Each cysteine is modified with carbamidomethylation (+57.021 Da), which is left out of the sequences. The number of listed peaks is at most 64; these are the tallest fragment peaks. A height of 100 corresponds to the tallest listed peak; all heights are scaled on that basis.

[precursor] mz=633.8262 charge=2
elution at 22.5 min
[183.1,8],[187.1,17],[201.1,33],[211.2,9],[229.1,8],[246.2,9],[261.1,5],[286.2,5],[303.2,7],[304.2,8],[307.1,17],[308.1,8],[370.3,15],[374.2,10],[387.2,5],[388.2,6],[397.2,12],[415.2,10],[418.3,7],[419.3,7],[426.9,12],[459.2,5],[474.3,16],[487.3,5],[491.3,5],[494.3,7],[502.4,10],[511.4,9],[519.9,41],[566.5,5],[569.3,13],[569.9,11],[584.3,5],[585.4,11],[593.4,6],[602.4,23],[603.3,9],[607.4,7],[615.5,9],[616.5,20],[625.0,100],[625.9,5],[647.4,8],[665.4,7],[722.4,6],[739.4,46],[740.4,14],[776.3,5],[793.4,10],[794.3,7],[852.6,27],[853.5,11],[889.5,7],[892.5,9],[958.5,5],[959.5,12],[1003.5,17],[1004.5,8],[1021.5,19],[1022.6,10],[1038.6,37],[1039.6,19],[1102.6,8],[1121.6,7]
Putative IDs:
1. EVGELHQNNVK (99%)
PTMs: none | Molecular formula: C53H87N17O19 | Precursor error: +1.1 ppm | Share of listed intensity explained: 70% | Cleavages seen: 8 of 10 | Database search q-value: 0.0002 | Neutral mass: 1265.638 Da | Residues the ladder does not order: V10-K11
Marked peaks: 246.2 (y2) | 474.3 (y4) | 602.4 (y5) | 739.4 (y6) | 370.3 (y6(2+)) | 852.6 (y7) | 426.9 (y7(2+)) | 491.3 (y8(2+)) | 1038.6 (y9) | 519.9 (y9(2+)) | 569.3 (y10(2+)) | 229.1 (b2) | 286.2 (b3) | 415.2 (b4) | 665.4 (b6) | 793.4 (b7) | 1021.5 (b9) | 584.3 (y5-H2O) | 585.4 (y5-NH3) | 722.4 (y6-NH3) | 211.2 (b2-H2O) | 397.2 (b4-H2O) | 647.4 (b6-H2O) | 776.3 (b7-NH3) | 889.5 (b8-H2O) | 1003.5 (b9-H2O) | 1102.6 (b10-H2O) | 201.1 (a2) | 387.2 (a4) | 625.0 (precursor-H2O(2+)) | 603.3 (y5 iso1) | 740.4 (y6 iso1) | 853.5 (y7 iso1) | 1022.6 (b9 iso1) | 1039.6 (y9 iso1)

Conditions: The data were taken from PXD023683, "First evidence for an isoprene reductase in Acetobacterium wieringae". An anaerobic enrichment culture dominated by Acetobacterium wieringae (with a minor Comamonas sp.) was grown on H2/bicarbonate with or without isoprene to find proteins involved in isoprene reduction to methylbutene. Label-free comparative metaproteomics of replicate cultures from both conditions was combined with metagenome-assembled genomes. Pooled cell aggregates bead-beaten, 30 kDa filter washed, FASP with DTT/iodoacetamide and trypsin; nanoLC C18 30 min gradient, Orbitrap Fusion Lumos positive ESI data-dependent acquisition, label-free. Sample conditions: organism: enrichment culture (Acetobacterium wieringae and Comamonas sp.); material: cells; medium: H2/bicarbonate minimal medium; treatment: isoprene; time: 10 days. The protein sample was treated with trypsin for digestion. Tandem mass spectra were obtained on Orbitrap Fusion Lumos by means of HCD fragmentation. Low-resolution MS/MS; allow 0.5 m/z on fragment masses.